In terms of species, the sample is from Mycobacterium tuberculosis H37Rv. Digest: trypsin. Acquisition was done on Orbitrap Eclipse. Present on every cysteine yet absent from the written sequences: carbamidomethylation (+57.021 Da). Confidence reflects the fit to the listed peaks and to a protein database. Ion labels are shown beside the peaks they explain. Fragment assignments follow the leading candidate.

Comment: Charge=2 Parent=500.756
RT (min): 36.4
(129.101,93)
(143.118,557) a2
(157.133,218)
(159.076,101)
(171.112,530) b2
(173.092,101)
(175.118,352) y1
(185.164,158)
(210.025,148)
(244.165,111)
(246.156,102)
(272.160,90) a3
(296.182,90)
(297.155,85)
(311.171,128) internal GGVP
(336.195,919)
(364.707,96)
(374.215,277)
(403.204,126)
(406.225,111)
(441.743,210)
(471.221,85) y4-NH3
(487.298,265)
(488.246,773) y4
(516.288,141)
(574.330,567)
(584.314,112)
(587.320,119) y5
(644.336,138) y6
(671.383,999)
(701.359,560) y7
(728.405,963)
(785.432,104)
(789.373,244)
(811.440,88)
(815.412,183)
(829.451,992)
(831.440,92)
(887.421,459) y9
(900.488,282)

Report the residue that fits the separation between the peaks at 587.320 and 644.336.
The residue matching the gap of 57.016 is glycine (G), residue mass 57.021.

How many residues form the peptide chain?
10 residues long.

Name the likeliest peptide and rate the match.
LGEGGVPTDR
Reliability: 0.99
Not ruled out: -
Probable co-eluting peptide: VATGPSIQAR, charge 2, m/z 500.28; its peaks: y2 246.156, y3 374.215, y4 487.298, y5 574.330, y6 671.383, y7 728.405, y8 829.451, y9 900.488